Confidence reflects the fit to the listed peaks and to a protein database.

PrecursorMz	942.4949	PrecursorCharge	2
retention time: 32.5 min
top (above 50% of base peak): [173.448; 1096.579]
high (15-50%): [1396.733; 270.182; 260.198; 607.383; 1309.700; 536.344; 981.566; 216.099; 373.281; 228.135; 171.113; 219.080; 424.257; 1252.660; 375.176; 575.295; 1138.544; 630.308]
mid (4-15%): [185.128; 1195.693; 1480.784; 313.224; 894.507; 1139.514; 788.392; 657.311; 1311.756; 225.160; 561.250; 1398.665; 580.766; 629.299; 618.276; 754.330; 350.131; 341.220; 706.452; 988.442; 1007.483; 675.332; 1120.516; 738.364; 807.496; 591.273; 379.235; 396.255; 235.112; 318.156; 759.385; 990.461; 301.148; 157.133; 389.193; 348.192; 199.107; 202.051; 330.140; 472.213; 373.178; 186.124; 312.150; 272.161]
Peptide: IGVAM(ox)SGGVDSSTVAYLLK - 99%
Monoisotopic mass: 1882.9710 Da
Mass error: +2.2 ppm
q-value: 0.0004
Protein: tRNA-specific 2-thiouridylase MnmA (trmU, D5RDW7)
Protein positions: 26-44
Organism: Fusobacterium nucleatum
Neutral mass: 1882.975 Da
Stretches of unproven order: I1-G2, G8-V9, L18-K19
Fragment ions: 171.113 [b(2)]; 219.080 [int. AM(ox)]; 228.135 [int. GVA]; 260.198 [y(2)]; 270.182 [b(3)]; 272.161 [int. TVA]; 301.148 [int. SGGV]; 313.224 [a(4)]; 341.220 [b(4)]; 348.192 [int. AYL]; 373.281 [y(3)]; 424.257 [b(5)-CH4SO]; 536.344 [y(4)]; 575.295 [b(6)]; 607.383 [y(5)]; 706.452 [y(6)]; 788.392 [b(9)]; 807.496 [y(7)]; 981.566 [y(9)]; 990.461 [b(11)]; 1096.579 [y(10)]; 1252.660 [y(12)]; 1309.700 [y(13)]; 1396.733 [y(14)]

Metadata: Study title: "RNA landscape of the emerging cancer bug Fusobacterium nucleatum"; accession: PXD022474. Species of origin: Fusobacterium nucleatum subsp. nucleatum ATCC 23726. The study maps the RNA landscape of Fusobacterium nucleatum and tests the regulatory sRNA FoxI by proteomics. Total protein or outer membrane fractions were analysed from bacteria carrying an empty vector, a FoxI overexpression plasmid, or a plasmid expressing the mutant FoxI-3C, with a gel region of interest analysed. Sample details: strain: ATCC 23726. Cleavage enzyme: trypsin. Fragmentation by HCD; spectra measured on Orbitrap Fusion.